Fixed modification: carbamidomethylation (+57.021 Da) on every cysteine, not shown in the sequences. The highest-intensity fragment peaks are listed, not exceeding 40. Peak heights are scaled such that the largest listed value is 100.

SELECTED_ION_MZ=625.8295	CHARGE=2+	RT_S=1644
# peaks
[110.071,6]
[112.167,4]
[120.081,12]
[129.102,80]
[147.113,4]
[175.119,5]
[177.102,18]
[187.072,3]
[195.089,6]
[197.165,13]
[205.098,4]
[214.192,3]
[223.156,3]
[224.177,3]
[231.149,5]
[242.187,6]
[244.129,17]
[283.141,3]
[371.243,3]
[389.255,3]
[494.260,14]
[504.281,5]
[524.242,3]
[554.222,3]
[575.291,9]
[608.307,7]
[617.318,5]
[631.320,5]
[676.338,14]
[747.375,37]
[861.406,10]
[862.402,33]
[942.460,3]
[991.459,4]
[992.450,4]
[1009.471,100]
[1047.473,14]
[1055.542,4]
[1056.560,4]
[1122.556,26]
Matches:
1. KIFDATTNNAR, 99%
Chemical formula: C53H87N17O18; Calculated monoisotopic mass: 1249.6415 Da; Mass error: +2.4 ppm; Backbone bonds with an ion: 7 of 10; Stretches of unproven order: T7-A10
Fragment matches:
ion	m/z
y9	1009.471
y7	747.375
y8	862.402
y10	1122.556
y6	676.338
F immonium	120.081
y5	575.291
b2	242.187
parent-NH3 2+	617.318
y1	175.119
b4	504.281
y9-H2O	991.459
y9-NH3	992.450
a2	214.192
b3-H2O	371.243
int. DA	187.072
b2-H2O	224.177
b3	389.255

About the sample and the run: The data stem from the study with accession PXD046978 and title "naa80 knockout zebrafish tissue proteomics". organism=Danio rerio. The sample: material: gut; genotype: wild type. The enzyme used for digestion was trypsin. The peptide ions were fragmented by HCD; the mass spectrometer was Orbitrap Exploris 480.